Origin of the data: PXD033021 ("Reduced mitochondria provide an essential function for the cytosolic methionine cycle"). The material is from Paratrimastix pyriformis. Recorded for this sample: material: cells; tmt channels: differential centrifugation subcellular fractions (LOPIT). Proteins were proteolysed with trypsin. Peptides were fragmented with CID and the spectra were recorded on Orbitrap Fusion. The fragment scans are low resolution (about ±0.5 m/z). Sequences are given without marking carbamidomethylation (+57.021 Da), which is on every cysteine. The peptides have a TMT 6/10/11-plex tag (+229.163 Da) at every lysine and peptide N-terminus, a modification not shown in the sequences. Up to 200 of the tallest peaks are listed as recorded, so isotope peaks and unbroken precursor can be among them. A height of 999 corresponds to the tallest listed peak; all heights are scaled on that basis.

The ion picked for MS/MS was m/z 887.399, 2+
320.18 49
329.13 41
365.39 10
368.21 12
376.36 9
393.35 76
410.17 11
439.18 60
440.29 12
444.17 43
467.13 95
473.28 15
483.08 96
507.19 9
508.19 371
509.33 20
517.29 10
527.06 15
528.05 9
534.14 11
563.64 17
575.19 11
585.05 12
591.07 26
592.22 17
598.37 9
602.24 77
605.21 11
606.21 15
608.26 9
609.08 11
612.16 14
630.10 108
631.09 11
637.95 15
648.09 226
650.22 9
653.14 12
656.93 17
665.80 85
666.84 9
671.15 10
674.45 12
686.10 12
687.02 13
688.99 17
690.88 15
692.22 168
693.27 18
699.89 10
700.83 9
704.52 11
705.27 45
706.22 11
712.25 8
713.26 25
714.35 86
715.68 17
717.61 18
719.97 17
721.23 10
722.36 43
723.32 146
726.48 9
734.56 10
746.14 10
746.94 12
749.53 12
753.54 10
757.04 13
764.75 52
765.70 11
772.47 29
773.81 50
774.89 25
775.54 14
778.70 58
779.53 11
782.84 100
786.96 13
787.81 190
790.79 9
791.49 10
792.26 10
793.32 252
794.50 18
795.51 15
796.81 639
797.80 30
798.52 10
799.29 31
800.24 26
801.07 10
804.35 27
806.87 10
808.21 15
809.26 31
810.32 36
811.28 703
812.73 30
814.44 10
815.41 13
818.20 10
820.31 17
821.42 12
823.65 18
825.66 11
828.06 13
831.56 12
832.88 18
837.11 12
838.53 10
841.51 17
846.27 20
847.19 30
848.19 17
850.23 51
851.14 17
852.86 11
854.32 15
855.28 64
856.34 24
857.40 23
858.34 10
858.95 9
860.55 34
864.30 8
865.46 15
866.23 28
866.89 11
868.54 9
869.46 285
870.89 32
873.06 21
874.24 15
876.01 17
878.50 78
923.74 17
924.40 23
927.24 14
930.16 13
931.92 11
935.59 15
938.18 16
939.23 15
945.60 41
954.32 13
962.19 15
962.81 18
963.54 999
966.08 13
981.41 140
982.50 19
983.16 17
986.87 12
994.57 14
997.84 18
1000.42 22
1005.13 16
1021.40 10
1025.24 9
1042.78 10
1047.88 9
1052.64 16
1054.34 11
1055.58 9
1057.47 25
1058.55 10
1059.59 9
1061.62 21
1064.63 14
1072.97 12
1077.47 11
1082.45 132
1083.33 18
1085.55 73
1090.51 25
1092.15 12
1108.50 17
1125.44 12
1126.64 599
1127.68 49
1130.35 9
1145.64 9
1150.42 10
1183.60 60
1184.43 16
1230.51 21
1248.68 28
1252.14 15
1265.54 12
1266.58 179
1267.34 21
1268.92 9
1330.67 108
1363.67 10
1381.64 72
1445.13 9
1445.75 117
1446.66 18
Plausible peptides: {"YDPSTGIYGM[Oxidation]DFY": "confident"}
Theoretical neutral mass: 1772.7806 Da | Matched intensity: 52% | Cleavages seen: 10 of 12 | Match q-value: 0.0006 | Source protein: 60S ribosomal protein L11 (PAPYR_9402, A0ABQ8UFL0) | Protein positions: 159-171 | Organism: Paratrimastix pyriformis | Precursor neutral mass: 1772.783 Da
What each peak is: 963.54 is b7; 811.28 is y6; 1126.64 is b8; 508.19 is b2; 793.32 is b5; 648.09 is y5; 1266.58 is y11; 692.22 is b4; 981.41 is y8; 1082.45 is y9; 1445.75 is b11; 1330.67 is b10; 630.10 is y5-H2O; 878.50 is p-H2O++; 393.35 is b1; 1381.64 is y12; 1183.60 is b9; 850.23 is b6; 1127.68 is b8 isotope; 444.17 is y3; 329.13 is y2; 945.60 is b7-H2O; 591.07 is y4; 924.40 is y7; 509.33 is b2 isotope; 982.50 is y8 isotope; 1083.33 is y9 isotope; 1446.66 is b11 isotope; 794.50 is b5 isotope; 693.27 is b4 isotope; 851.14 is b6 isotope; 1184.43 is b9 isotope; 631.09 is y5-H2O isotope